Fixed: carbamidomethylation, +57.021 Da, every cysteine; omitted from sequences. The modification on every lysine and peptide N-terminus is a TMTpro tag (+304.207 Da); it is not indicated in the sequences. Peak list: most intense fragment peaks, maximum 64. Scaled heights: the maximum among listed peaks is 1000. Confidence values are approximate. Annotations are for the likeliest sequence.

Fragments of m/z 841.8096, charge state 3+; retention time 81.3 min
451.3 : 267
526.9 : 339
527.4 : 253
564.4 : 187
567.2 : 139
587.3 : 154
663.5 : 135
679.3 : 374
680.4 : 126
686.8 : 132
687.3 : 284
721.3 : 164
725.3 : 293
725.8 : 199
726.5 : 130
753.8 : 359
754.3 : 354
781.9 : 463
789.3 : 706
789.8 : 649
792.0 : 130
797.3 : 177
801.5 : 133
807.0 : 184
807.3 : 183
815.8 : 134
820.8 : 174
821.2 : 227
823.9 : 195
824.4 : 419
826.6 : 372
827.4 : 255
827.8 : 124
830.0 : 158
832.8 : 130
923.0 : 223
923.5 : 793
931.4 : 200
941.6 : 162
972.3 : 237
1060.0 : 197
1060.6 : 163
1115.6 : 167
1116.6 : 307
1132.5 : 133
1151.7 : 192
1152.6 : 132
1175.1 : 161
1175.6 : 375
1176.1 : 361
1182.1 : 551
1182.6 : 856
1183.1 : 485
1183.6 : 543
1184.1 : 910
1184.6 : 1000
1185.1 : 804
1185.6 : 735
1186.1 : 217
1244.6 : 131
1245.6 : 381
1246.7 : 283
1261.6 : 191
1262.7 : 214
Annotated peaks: 587.3 -> y5, 526.9 -> y9++, 781.9 -> y14++, 923.5 -> y17++, 1060.0 -> y20++, 679.3 -> b4, 1132.5 -> b9, 1245.6 -> b10, 1175.6 -> b20++, 725.3 -> y13++ or y6-H2O, 680.4 -> b4 isotope, 1246.7 -> b10 isotope
Suggested sequence: TSGEPVSLGLPELPVRPVSER [confident, 99%]
PTMs: only the fixed ones; Calculated monoisotopic mass: 2522.4029 Da; Matched intensity: 20%; Bond coverage: 8 of 20; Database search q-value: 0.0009; Source protein: 4-hydroxy-3-methylbut-2-en-1-yl diphosphate synthase (flavodoxin) (ispG, A0A291QKR2); Taxon: Streptomyces formicae; Measured neutral mass: 2522.407 Da

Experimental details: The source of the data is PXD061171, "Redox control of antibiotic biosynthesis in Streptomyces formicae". The material is from Streptomyces formicae. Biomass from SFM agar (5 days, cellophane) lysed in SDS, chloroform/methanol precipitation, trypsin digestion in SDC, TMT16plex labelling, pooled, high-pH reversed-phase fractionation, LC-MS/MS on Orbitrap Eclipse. Conditions of this sample: material: whole-cell biomass; medium: SFM agar; time: 5 days growth. Enzyme used for proteolysis: trypsin. Instrument and fragmentation method: Orbitrap Eclipse, CID. Low-resolution MS/MS; allow 0.5 m/z on fragment masses.